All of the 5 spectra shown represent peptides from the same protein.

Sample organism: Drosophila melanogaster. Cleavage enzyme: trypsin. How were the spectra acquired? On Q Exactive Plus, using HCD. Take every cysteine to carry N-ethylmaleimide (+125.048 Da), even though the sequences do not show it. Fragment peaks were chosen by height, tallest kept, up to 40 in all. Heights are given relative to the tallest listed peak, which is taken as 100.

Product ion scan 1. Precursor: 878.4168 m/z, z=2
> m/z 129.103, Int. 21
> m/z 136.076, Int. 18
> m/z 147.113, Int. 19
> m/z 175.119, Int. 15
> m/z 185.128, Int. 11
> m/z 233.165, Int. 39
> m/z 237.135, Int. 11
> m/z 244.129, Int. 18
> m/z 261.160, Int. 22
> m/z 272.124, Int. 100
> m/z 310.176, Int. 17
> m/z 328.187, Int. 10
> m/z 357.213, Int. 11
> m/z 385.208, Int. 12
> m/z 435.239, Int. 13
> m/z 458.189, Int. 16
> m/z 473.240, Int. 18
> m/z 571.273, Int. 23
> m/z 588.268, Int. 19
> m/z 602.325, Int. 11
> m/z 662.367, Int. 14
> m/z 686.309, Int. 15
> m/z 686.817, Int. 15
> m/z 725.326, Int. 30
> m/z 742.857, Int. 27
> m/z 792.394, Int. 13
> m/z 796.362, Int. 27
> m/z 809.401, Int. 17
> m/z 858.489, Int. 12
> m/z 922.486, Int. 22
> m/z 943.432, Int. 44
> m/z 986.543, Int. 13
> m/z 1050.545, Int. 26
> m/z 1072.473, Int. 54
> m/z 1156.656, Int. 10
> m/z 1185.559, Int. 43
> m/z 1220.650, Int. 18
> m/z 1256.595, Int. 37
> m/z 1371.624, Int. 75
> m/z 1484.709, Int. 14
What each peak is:
- 147.113: y1+ +K
- 310.176: y2+ +Y
- 473.240: y3+ +Y
- 588.268: y4+ +D
- 725.326: y5+ +H
- 796.362: y6+ +A
- 943.432: y7+ +F
- 1072.473: y8+ +E
- 1185.559: y9+ +L
- 1256.595: y10+ +A
- 1371.624: y11+ +D
- 686.309: y11++
- 1484.709: y12+ +I
- 742.857: y12++
- 792.394: y13++ +V
- 272.124: b3+ +GDV
- 385.208: b4+ +I
- 571.273: b6+ +DA
- 129.103: y1-H2O+
- 244.129: a3+
- 357.213: a4+
- 185.128: internal-AL
- 328.187: internal-DVI
- 136.076: imm Y
Leading candidate: GDVIDALEFAHDYYK - 99%
Probable second peptide in the scan: FLSGEGLQLM[Oxidation]NLM[Oxidation]LR [z=2] - y1+ 175.119, b2+ 261.160, y3+ 435.239, y5+ 662.367, y6+ 809.401, y7+ 922.486, y8+ 1050.545, y10+ 1220.650

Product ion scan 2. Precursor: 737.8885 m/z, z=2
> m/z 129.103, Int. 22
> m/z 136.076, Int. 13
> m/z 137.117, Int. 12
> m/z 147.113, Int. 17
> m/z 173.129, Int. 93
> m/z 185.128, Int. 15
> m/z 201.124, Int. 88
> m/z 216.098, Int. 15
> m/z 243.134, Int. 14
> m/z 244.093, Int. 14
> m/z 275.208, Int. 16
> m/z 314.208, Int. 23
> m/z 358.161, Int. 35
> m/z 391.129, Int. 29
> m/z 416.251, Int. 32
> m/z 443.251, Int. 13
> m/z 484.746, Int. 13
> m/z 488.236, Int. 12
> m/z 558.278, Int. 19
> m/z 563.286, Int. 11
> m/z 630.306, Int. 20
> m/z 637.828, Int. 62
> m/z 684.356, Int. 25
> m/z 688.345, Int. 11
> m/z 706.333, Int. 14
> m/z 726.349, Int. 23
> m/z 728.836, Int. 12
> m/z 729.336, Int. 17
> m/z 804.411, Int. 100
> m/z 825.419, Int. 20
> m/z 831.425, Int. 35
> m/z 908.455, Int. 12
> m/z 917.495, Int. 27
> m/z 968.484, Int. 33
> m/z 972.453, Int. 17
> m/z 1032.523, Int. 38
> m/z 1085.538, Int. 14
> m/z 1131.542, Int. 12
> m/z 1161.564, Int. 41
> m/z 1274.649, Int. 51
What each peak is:
- 147.113: y1+ +K
- 275.208: y2+ +K
- 804.411: y7+
- 917.495: y8+ +L
- 1032.523: y9+ +D
- 1161.564: y10+ +E
- 1274.649: y11+ +L
- 637.828: y11++
- 201.124: b2+ +TV
- 314.208: b3+ +L
- 443.251: b4+ +E
- 558.278: b5+ +D
- 1085.538: b10+
- 129.103: y1-H2O+
- 173.129: a2+
- 243.134: internal-LE
- 358.161: internal-LED
Leading candidate: TVLEDLPSETDKK - 99%

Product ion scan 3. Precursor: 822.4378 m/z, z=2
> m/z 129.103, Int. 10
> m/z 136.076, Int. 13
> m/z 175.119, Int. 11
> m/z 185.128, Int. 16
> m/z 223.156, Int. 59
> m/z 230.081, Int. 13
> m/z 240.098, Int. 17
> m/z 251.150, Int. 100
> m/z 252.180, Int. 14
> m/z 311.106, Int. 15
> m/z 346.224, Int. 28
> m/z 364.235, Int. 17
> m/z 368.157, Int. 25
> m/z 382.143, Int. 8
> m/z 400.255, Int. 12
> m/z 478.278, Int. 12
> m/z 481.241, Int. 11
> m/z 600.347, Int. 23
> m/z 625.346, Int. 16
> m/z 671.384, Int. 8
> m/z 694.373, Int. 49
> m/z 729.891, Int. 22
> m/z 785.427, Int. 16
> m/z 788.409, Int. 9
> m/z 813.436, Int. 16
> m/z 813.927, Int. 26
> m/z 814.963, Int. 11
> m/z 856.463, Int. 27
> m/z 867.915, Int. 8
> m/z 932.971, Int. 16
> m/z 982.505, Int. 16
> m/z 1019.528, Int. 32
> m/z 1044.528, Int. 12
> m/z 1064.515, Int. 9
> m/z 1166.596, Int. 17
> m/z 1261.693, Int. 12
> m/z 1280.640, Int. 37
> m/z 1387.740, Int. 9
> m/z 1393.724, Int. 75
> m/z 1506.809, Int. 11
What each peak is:
- 175.119: y1+ +R
- 600.347: y5+
- 671.384: y6+ +A
- 785.427: y7+ +N
- 856.463: y8+ +A
- 1019.528: y9+ +Y
- 1166.596: y10+ +F
- 1280.640: y11+ +N
- 1393.724: y12+ +L
- 1506.809: y13+ +L
- 251.150: b2+ +HL
- 364.235: b3+ +L
- 478.278: b4+ +N
- 625.346: b5+ +F
- 788.409: b6+ +Y
- 1044.528: b9+ +ANA
- 346.224: b3-H2O+
- 223.156: a2+
- 813.436: precursor-H2O++
- 813.927: precursor-NH3++
- 136.076: imm Y
Leading candidate: HLLNFYANAPSIQR - 99%

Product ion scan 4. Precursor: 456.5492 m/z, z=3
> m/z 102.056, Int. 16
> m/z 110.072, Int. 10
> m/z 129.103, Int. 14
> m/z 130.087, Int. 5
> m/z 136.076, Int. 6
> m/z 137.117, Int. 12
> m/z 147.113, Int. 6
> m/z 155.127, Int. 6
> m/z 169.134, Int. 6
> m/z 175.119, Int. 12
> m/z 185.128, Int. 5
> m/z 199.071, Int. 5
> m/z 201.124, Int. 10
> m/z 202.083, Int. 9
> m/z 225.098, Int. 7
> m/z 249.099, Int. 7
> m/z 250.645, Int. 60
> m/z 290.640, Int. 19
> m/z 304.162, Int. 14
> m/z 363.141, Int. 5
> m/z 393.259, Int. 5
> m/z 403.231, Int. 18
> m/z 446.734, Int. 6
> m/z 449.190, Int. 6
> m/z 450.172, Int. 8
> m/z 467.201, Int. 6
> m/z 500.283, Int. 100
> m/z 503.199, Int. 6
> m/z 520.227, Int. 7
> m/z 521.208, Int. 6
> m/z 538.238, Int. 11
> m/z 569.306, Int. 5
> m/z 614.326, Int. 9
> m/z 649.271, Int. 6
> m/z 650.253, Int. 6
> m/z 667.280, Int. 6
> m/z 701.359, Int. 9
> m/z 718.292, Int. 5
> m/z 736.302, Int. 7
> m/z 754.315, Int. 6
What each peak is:
- 175.119: y1+ +R
- 304.162: y2+ +E
- 403.231: y3+ +V
- 500.283: y4+ +P
- 250.645: y4++
- 614.326: y5+ +N
- 701.359: y6+ +S
- 467.201: b4+
- 538.238: b5+ +A
- 667.280: b6+ +E
- 754.315: b7+ +S
- 249.099: b2-NH3+
- 363.141: b3-NH3+
- 449.190: b4-H2O+
- 450.172: b4-NH3+
- 225.098: b4-H2O++
- 520.227: b5-H2O+
- 521.208: b5-NH3+
- 649.271: b6-H2O+
- 650.253: b6-NH3+
- 736.302: b7-H2O+
- 202.083: internal-NS
- 102.056: imm E
- 110.072: imm H
Leading candidate: QHNSAESNPVER - 99%

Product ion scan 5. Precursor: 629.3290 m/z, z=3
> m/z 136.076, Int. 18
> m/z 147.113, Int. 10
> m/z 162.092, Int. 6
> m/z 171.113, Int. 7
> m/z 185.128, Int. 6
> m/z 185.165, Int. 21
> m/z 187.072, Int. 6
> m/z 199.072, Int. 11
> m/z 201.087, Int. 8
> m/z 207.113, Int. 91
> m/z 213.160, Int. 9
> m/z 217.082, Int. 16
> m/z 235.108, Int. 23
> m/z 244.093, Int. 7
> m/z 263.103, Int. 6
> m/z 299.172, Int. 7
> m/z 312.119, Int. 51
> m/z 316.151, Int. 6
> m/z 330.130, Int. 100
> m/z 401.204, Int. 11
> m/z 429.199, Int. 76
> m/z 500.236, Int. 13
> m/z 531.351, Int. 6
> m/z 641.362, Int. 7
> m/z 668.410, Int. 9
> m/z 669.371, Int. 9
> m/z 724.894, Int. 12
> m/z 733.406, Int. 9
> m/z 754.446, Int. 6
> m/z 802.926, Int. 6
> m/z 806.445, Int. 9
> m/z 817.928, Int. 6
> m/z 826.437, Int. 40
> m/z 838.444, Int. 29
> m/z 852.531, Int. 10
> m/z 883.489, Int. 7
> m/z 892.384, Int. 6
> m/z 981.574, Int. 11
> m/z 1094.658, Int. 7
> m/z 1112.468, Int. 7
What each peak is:
- 147.113: y1+ +K
- 531.351: y5+
- 668.410: y6+ +H
- 852.531: y8+ +AL
- 981.574: y9+ +E
- 1094.658: y10+ +L
- 669.371: y12++ +DQ
- 733.406: y13++ +Q
- 826.437: y15++ +GE
- 235.108: b2+ +SF
- 724.894: y13-NH3++
- 817.928: y15-NH3++
- 207.113: a2+
Leading candidate: SFGEQDQLEALHSLAIK - 99%

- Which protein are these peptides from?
  GH05406p (mRpS30, Q9VXP3).

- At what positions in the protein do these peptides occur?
  TVLEDLPSETDKK (103-115), GDVIDALEFAHDYYK (139-153), QHNSAESNPVER (158-169), SFGEQDQLEALHSLAIK (329-345), HLLNFYANAPSIQR (436-449).

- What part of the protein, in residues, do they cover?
  Residues covered: 71; residues in the protein: 557; coverage: 13%.